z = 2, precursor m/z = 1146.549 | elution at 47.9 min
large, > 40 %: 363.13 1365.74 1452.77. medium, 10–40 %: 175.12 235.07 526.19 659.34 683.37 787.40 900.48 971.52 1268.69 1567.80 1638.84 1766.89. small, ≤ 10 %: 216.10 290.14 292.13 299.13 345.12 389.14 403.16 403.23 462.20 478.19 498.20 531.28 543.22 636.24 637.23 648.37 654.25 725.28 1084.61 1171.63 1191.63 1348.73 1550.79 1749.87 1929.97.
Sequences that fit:
* M(+15.99)SQYQADSPPSLALQQQIDR (99%)
Mods: oxidation on M1; Chemical formula: C96H154N28O35S; Calculated monoisotopic mass: 2291.0852 Da; Share of listed intensity explained: 93%; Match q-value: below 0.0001; Measured neutral mass: 2291.083 Da; Order taken from the database: M1-S2
Annotation:
- y12, 1365.74
- y13, 1452.77
- b3, 363.13
- y15, 1638.84
- y14, 1567.80
- y11, 1268.69
- y8, 971.52
- b4, 526.19
- y7, 900.48
- y6, 787.40
- y1, 175.12
- y5, 659.34
- b2, 235.07
- y16, 1766.89
- y12++, 683.37
- internal QY, 292.13
- y2, 290.14
- y4, 531.28
- b3-CH4SO, 299.13
- y16-NH3, 1749.87
- y17, 1929.97
- a4, 498.20
- b5, 654.25
- y9, 1084.61
- y3, 403.23
- b3-H2O, 345.12
- y10, 1171.63
- b6, 725.28
- b4-CH4SO, 462.20
- b5-H2O, 636.24
- internal SQ, 216.10
- internal YQAD, 478.19
- b5-NH3, 637.23

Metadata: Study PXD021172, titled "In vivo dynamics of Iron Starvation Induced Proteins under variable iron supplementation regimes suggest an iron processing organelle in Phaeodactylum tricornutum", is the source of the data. The biological material was derived from Phaeodactylum tricornutum. Experimental condition: material: cells. The proteins underwent trypsin digestion. Acquired on Q Exactive Plus.